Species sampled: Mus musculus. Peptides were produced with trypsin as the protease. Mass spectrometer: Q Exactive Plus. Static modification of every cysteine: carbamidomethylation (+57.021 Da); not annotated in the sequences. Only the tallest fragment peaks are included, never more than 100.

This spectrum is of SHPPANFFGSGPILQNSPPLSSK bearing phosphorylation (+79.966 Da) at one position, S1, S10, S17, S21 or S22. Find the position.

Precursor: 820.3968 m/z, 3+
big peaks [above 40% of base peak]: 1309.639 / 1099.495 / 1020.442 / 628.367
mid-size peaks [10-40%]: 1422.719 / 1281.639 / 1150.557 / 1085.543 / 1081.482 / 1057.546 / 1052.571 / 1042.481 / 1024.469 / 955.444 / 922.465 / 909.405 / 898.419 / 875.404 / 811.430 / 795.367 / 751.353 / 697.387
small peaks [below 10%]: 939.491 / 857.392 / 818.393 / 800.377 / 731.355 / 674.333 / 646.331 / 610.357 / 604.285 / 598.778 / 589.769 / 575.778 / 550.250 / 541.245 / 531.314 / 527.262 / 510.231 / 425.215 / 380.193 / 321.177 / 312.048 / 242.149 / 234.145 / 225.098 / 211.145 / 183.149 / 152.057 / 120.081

With the modification on S17 there is a fit to y3 at 321.177, y5 at 531.314 and y6 at 628.367; with it on S21 there is not. The assignment to S17 agrees with y3 at 321.177, y5 at 531.314 and y6 at 628.367, while the assignment to S22 does not. The ions b11 at 1099.495, y10 at 1150.557 and b13 at 1309.639 fit S17 and not S10. The site is S17, and the peptide is written SHPPANFFGSGPILQNS[+79.9663]PPLSSK.

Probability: 99%
Annotated peaks:
m/z 234.145: y2
m/z 321.177: y3
m/z 531.314: y5
m/z 628.367: y6
m/z 795.367: y7
m/z 909.405: y8
m/z 1150.557: y10
m/z 575.778: y10²⁺
m/z 225.098: b2
m/z 604.285: b6
m/z 751.353: b7
m/z 898.419: b8
m/z 955.444: b9
m/z 1042.481: b10
m/z 1099.495: b11
m/z 550.250: b11²⁺
m/z 598.778: b12²⁺
m/z 1309.639: b13
m/z 1422.719: b14
m/z 610.357: y6-H2O
m/z 697.387: y7-H3PO4
m/z 811.430: y8-H3PO4
m/z 939.491: y9-H3PO4
m/z 1020.442: y9-NH3
m/z 510.231: y9-H2O²⁺
m/z 1052.571: y10-H3PO4
m/z 1024.469: b10-H2O
m/z 1081.482: b11-H2O
m/z 541.245: b11-H2O²⁺
m/z 589.769: b12-H2O²⁺
m/z 1281.639: a13
m/z 183.149: internal-PI-CO
m/z 211.145: internal-PI
m/z 242.149: internal-LQ
m/z 380.193: internal-PPAN
m/z 527.262: internal-PPANF
m/z 674.333: internal-PPANFF
m/z 120.081: F immonium